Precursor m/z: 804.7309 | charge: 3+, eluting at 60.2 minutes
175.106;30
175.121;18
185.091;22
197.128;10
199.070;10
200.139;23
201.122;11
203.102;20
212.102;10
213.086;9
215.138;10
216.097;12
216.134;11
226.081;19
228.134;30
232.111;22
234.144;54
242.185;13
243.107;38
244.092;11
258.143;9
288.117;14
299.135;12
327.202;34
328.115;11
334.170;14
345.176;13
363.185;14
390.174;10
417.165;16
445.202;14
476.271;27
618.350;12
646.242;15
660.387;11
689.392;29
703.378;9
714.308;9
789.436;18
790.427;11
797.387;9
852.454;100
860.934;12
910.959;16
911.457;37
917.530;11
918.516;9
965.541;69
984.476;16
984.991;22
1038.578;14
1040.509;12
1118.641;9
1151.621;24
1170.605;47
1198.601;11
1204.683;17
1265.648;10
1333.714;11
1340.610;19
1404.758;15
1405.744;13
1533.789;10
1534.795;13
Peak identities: 175.106 (a2+); 185.091 (b2-H2O+); 203.102 (b2+); 216.134 (y2-H2O+); 234.144 (y2+); 288.117 (AES internal); 299.135 (b3-H2O+); 345.176 (y3-H2O+); 363.185 (y3+); 390.174 (NQF internal); 445.202 (b4+); 476.271 (y4+); 660.387 (y6+); 789.436 (y7+); 910.959 (y16++); 917.530 (y8+); 984.476 (y17++); 1204.683 (y11+); 1333.714 (y12+); 1404.758 (y13+); 1533.789 (y14+); 1534.795 (y14+ 13C)
Possible identities:
- TTNQFTE[Carbamidomethyl]EAESSLKEAILESK, low
- TTNQFTEE[Carbamidomethyl]AESSLKEAILESK, very low

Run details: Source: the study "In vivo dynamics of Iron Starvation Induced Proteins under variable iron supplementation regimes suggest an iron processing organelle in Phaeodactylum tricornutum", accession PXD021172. organism=Phaeodactylum tricornutum. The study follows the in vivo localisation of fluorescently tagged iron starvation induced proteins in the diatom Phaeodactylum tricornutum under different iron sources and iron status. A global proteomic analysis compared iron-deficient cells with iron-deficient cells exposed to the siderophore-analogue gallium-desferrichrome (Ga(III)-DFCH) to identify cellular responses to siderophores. Sample conditions: material: cells. Cleavage enzyme: trypsin. Mass spectrometer: Q Exactive Plus.